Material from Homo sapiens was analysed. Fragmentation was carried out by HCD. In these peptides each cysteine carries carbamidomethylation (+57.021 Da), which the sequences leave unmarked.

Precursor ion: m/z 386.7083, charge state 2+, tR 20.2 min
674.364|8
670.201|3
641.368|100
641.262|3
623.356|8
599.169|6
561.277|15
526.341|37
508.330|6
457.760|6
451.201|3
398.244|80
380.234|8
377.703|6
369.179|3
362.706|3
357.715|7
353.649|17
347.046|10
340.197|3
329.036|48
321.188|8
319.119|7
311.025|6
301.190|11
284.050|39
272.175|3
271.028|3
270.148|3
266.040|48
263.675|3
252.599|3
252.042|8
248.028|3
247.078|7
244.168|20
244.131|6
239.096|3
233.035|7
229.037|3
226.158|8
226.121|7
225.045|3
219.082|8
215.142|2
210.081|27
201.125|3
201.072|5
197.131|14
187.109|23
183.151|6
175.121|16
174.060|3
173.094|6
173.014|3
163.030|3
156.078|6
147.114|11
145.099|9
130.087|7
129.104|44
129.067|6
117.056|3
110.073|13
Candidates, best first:
1) MDKPGPK 99%
Formula: C33H57N9O10S
Monoisotopic mass: 771.3949 Da
Precursor mass error: +9.2 ppm
Intensity explained: 45%
Cleavages seen: 6 of 6
Observed mass: 771.402 Da
Order not shown by the fragments: none
Fragment ions: 129.104 = y1-H2O, 130.087 = y1-NH3, 147.114 = y1, 219.082 = a2, 226.158 = y2-H2O, 244.168 = y2, 247.078 = b2, 263.675 = y5²⁺, 301.190 = y3, 321.188 = y6²⁺, 377.703 = parent-H2O²⁺, 380.234 = y4-H2O, 398.244 = y4, 526.341 = y5, 623.356 = y6-H2O, 641.368 = y6